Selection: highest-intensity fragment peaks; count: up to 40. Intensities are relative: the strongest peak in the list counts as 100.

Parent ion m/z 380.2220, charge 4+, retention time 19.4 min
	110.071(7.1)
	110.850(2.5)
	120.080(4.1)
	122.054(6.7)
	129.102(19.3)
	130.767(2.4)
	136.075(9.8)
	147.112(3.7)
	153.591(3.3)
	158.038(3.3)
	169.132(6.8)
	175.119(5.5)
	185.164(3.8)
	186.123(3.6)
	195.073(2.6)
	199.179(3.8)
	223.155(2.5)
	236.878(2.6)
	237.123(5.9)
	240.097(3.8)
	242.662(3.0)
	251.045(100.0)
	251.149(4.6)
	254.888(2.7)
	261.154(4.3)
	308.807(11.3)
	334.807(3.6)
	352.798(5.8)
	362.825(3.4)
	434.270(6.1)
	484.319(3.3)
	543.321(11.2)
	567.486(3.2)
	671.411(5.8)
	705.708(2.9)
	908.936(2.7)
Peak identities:
y1 +K: 147.112
y3 +GG: 261.154
y6 +PGK: 543.321
y7 +K: 671.411
y9++ +PV: 434.270
y1-H2O: 129.102
y2-H2O: 186.123
immonium Y: 136.075
Best match: SSTYIVPVKPGKGGK (90%)
Mods: none
Calculated monoisotopic mass: 1516.8613 Da
Precursor error: -1.6 ppm
Share of listed intensity explained: 23%
Backbone bonds with an ion: 5 of 14
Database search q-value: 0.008
Protein: Uncharacterized protein (NITMOv2_2386, A0A0K2GCW2)
Stretches of unproven order: S1-V6, P7-V8, P10-K12

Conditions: The sample under study is from Nitrospira moscoviensis. The sample: run type: fraction series; strain: M-1; genome: NZ_CP011801.1; material: cells; medium: NOB mineral salts medium with nitrite; setting: membrane bioreactor, steady state; extract: soluble protein fraction, high pH reversed-phase fractionated; fraction: high pH fraction 4. Proteins were cut into peptides with trypsin. Measurements were performed with Q Exactive as the instrument.